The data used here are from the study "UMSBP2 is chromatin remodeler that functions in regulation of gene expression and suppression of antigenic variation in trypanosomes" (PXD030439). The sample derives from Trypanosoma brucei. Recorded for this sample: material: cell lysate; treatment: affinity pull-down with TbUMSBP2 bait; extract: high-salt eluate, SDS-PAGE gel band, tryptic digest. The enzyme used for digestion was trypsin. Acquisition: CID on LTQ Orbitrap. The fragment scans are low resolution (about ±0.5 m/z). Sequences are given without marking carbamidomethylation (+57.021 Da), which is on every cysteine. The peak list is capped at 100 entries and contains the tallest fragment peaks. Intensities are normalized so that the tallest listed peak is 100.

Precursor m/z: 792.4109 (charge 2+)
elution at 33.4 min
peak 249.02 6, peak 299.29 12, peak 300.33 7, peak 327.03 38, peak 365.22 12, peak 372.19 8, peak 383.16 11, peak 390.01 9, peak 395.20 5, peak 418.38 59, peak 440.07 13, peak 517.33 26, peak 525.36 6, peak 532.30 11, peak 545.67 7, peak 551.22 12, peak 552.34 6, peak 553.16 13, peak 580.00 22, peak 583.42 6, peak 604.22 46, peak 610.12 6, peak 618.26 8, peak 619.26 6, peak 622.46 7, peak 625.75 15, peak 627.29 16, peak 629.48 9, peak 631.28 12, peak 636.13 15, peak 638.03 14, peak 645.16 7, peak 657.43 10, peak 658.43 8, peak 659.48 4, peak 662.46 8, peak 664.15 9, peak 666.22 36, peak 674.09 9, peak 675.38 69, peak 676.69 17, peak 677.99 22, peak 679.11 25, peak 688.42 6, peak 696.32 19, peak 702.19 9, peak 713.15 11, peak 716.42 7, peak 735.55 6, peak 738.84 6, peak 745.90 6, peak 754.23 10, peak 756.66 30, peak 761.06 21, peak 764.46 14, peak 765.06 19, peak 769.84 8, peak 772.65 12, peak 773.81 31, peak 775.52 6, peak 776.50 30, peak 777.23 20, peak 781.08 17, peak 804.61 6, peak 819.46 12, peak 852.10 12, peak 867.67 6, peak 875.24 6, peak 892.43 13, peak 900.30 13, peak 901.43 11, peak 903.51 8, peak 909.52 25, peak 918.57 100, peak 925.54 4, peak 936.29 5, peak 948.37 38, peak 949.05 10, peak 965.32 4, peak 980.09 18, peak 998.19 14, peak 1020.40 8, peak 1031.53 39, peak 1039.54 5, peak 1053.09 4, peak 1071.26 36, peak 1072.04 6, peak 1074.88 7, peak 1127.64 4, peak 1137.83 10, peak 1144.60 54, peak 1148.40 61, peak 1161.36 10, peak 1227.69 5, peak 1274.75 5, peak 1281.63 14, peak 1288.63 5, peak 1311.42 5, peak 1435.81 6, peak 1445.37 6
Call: YYILLQDASVNER
ID confidence: 99%
Calculated monoisotopic mass: 1582.7991 Da
Precursor mass error: +5.1 ppm
Matched intensity: 39%
Bonds covered: 8 of 12
Protein's organism: Trypanosoma brucei
Observed mass: 1582.807 Da
Annotation: 918.57 (y8) | 675.38 (y6) | 418.38 (y3) | 1144.60 (y10) | 604.22 (y5) | 1031.53 (y9) | 327.03 (b2) | 666.22 (b5) | 776.50 (b6-H2O) | 517.33 (y4) | 909.52 (b7) | 553.16 (b4) | 440.07 (b3) | 892.43 (b7-NH3) | 299.29 (a2) | 657.43 (y6-H2O) | 629.48 (y11(2+)) | 525.36 (a4) | 1039.54 (a9) | 1127.64 (y10-NH3)